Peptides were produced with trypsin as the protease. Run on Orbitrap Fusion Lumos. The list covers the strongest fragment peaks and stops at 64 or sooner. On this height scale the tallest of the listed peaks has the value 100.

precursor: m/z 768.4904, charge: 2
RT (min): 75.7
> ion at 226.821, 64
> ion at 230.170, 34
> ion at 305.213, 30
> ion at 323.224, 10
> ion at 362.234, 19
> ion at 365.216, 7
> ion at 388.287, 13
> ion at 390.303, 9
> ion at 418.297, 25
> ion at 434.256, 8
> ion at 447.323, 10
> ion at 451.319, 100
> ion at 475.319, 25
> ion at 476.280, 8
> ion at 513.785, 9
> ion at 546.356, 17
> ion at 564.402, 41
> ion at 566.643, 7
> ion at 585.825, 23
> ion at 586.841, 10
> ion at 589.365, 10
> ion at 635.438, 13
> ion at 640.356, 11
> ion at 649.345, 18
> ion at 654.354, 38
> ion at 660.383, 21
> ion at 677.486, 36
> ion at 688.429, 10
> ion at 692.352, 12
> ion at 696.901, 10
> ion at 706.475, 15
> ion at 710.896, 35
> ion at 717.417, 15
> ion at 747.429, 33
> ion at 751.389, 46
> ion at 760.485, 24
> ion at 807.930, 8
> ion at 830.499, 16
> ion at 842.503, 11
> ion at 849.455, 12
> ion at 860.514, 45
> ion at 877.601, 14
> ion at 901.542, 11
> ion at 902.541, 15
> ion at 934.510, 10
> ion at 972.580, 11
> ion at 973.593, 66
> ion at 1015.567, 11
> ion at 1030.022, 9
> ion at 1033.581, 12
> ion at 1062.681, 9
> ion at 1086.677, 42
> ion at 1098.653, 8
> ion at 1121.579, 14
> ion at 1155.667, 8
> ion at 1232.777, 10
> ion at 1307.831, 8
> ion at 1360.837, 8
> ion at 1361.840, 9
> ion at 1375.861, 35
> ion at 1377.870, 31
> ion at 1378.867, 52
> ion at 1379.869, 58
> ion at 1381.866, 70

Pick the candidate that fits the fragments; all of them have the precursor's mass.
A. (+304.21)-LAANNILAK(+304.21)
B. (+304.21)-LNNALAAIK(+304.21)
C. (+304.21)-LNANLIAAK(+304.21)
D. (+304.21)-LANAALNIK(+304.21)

B fits best. b and y ions matched: 4 for A, 9 for B, 5 for C and 4 for D.

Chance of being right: 99%
Explained peaks: y1 = 451.319, y2 = 564.402, y3 = 635.438, y4 = 706.475, b1 = 418.297, b4 = 717.417, b5 = 830.499, b6 = 901.542, b7 = 972.580, a1 = 390.303, cleaved tag = 305.213
Probably co-isolated: (+304.21)-GIANSILIK(+304.21) (2+), giving b2 = 475.319, b3 = 546.356, y3 = 677.486, b5 = 747.429, b6 = 860.514, y5 = 877.601, b7 = 973.593, y7 = 1062.681, b8 = 1086.677